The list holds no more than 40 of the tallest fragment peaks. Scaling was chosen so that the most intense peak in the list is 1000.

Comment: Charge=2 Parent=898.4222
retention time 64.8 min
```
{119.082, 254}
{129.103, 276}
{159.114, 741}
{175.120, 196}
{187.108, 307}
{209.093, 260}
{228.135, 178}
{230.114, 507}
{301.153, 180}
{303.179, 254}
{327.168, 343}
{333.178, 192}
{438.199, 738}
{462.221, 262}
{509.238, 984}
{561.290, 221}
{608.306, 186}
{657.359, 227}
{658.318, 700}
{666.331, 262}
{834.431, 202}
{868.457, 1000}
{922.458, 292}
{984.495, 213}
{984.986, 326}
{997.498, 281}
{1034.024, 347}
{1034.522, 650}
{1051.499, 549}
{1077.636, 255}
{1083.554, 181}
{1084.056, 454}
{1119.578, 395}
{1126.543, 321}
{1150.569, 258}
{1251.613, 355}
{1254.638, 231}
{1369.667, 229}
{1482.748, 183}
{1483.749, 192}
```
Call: SVGDGETVEFDVVEGEK, 99%
PTMs: none; Elemental formula: C76H118N18O32; Precursor mass error: +7.7 ppm; Explained intensity: 24%; Precursor neutral mass: 1794.830 Da
Ion assignments:
a2+ 159.11
y9+ 1051.50
y11+ 1251.61
b2+ 187.11
y8+ 922.46
y1-H2O+ 129.10
y4+ 462.22
y10+ 1150.57
y5+ 561.29
y3+ 333.18
Likely also present: EPTQAVVEEQVLDKEEPLPEEQR/3 at m/z 898.13, with y1+ 175.12, y2+ 303.18, y5+ 658.32, y7+ 868.46, y8+ 997.50, y9+ 1126.54, y10+ 1254.64, y11+ 1369.67, y12+ 1482.75

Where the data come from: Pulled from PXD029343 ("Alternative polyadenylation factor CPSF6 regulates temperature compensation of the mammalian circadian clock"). The biological material was derived from Homo sapiens. Sample details: strain: U-2 OS; material: cells. The digest was prepared with trypsin. Fragment spectra were generated by HCD and measured on Q Exactive HF.